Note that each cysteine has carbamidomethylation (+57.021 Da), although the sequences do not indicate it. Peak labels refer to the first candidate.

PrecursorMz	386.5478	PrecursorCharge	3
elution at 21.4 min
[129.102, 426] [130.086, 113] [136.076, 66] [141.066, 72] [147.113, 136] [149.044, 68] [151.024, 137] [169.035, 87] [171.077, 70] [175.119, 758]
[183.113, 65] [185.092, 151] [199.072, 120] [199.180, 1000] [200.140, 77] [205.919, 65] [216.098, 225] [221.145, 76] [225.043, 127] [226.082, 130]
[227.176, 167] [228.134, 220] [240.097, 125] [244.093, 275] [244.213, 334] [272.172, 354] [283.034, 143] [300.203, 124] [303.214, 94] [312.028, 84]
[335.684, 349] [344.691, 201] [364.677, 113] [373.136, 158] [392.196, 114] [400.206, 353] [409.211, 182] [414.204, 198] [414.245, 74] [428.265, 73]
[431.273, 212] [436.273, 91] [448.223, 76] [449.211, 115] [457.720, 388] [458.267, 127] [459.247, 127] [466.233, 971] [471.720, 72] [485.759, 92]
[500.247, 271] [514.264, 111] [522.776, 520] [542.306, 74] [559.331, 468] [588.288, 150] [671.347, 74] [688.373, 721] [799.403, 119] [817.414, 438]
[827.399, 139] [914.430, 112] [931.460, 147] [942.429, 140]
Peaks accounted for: y1 = 175.119; y2 = 303.214; y3 = 431.273; y4 = 559.331; y5 = 688.373; y5^2 = 344.691; y6 = 817.414; y6^2 = 409.211; y7 = 931.460; y7^2 = 466.233; y8^2 = 522.776; b2 = 227.176; y3-NH3 = 414.245; y4-NH3 = 542.306; y5-NH3 = 671.347; y5-H2O^2 = 335.684; y6-H2O = 799.403; y6-H2O^2 = 400.206; y7-NH3 = 914.430; y7-NH3^2 = 457.720; y8-NH3^2 = 514.264; a2 = 199.180; int(LN-CO) = 200.140; int(NE-CO) = 216.098; int(NE-H2O) = 226.082; int(LN) = 228.134; int(NE) = 244.093; int(NEE) = 373.136
Peptide: LLNEEQQKR [99%]
Mods: none
Formula: C48H84N16O17
Theoretical neutral mass: 1156.6200 Da
Precursor mass error: +1.3 ppm
Explained intensity: 64%
Measured neutral mass: 1156.622 Da
Order not shown by the fragments: none

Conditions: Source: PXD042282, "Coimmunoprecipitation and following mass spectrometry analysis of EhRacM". Sampled organism(s): Entamoeba histolytica HM-1:IMSS. Experimental condition: strain: HM-1:IMSS; material: trophozoites; genotype: HA-EhRacM overexpression; treatment: DSP crosslinking; medium: BIS medium; extract: anti-HA co-immunoprecipitation eluate. The digest was prepared with trypsin. Spectrometer: Orbitrap Fusion Lumos.